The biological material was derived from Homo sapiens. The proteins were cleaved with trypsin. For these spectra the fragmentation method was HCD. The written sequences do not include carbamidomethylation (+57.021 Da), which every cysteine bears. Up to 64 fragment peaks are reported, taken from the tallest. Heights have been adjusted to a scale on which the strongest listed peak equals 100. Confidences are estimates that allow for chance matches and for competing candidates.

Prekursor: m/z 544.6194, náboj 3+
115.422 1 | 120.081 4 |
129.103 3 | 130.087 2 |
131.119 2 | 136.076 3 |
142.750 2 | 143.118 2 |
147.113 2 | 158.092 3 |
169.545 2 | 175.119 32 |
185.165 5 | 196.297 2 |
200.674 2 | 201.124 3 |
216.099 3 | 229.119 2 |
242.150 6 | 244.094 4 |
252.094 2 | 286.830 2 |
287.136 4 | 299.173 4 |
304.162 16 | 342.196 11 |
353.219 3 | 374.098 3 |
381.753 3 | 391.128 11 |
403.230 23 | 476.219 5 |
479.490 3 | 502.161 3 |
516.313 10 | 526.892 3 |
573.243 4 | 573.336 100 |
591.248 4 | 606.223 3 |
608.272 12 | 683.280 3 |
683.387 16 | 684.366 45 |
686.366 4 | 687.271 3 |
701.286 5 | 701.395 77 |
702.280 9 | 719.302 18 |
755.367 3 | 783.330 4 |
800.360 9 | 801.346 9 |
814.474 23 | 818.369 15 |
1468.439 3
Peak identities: 175.119 is y1+ | 304.162 is y2+ | 403.230 is y3+ | 516.313 is y4+ | 573.336 is y5+ | 701.395 is y6+ | 814.474 is y7+ | 201.124 is b2+ | 476.219 is b4+ | 591.248 is b5+ | 719.302 is b6+ | 818.369 is b7+ | 158.092 is y1-NH3+ | 287.136 is y2-NH3+ | 683.387 is y6-H2O+ | 684.366 is y6-NH3+ | 342.196 is y6-H2O++ | 701.286 is b6-H2O+ | 702.280 is b6-NH3+ | 800.360 is b7-H2O+ | 801.346 is b7-NH3+ | 216.099 is internal-SQ | 229.119 is internal-VE | 242.150 is internal-IQ | 244.094 is internal-DQ | 299.173 is internal-IQG | 391.128 is internal-QM(+15.99)D
Peptide: LSQM(+15.99)DQVIQGLVER, probability 0.99
Modified residues: oxidation on M4
Intensity explained: 84%
Backbone bonds with an ion: 11 of 13
Source protein: GPI ethanolamine phosphate transferase 3, catalytic subunit (PIGO, Q8TEQ8)
Residues: 252-265
Organism: Homo sapiens
Precursor neutral mass: 1630.836 Da